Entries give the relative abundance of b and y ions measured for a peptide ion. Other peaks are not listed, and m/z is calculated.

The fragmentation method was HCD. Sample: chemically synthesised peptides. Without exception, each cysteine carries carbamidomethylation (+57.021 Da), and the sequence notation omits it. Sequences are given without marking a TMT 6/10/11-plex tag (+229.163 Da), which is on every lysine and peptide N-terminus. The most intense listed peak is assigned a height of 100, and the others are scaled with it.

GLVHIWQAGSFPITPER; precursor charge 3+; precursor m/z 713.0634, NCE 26
318.705 -- 10 "b4(2+)"
356.703 -- 1 "y6(2+)"
375.247 -- 8 "b5(2+)"
401.214 -- 3 "y3"
468.287 -- 7 "b6(2+)"
499.344 -- 2 "b3"
502.262 -- 2 "y4"
532.316 -- 15 "b7(2+)"
567.835 -- 12 "b8(2+)"
596.345 -- 4 "b9(2+)"
636.403 -- 7 "b4"
639.861 -- 4 "b10(2+)"
694.852 -- 2 "y12(2+)"
712.399 -- 12 "y6"
713.396 -- 100 "b11(2+)"
749.487 -- 6 "b5"
859.467 -- 3 "y7"
935.566 -- 1 "b6"
946.499 -- 3 "y8"
1003.521 -- 8 "y9"
1074.558 -- 8 "y10"
1202.616 -- 5 "y11"
1388.696 -- 2 "y12"

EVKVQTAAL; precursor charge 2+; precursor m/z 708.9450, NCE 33
132.102 -- 2 "y1"
203.139 -- 5 "y2"
359.213 -- 16 "b1"
375.224 -- 1 "y4"
457.807 -- 16 "b4(2+)"
503.282 -- 1 "y5"
521.837 -- 49 "b5(2+)"
572.361 -- 61 "b6(2+)"
607.879 -- 100 "b7(2+)"
643.398 -- 90 "b8(2+)"
815.539 -- 2 "b3"
914.608 -- 2 "b4"
959.609 -- 3 "y7"
1042.666 -- 3 "b5"
1058.677 -- 4 "y8"

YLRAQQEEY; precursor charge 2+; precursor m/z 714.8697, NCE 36
182.081 -- 44 "y1"
311.124 -- 7 "y2"
367.232 -- 14 "b4(2+)"
393.234 -- 54 "b1"
431.261 -- 29 "b5(2+)"
495.290 -- 36 "b6(2+)"
506.318 -- 45 "b2"
559.811 -- 100 "b7(2+)"
568.225 -- 2 "y4"
624.333 -- 89 "b8(2+)"
662.419 -- 12 "b3"
696.284 -- 2 "y5"
733.456 -- 26 "b4"
861.514 -- 19 "b5"
923.422 -- 11 "y7"
989.573 -- 8 "b6"
1036.506 -- 31 "y8"
1118.616 -- 10 "b7"
1247.658 -- 4 "b8"

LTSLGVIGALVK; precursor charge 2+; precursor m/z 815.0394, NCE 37
343.254 -- 68 "b1"
376.276 -- 100 "y1"
444.302 -- 37 "b2"
475.344 -- 45 "y2"
531.334 -- 49 "b3"
588.428 -- 29 "y3"
644.418 -- 34 "b4"
659.465 -- 16 "y4"
701.440 -- 57 "b5"
716.487 -- 63 "y5"
800.508 -- 61 "b6"
829.571 -- 41 "y6"
913.592 -- 29 "b7"
928.639 -- 8 "y7"
970.613 -- 15 "b8"
985.661 -- 31 "y8"
1041.651 -- 22 "b9"
1098.745 -- 8 "y9"
1154.735 -- 15 "b10"
1185.777 -- 11 "y10"
1253.803 -- 10 "b11"
1286.824 -- 18 "y11"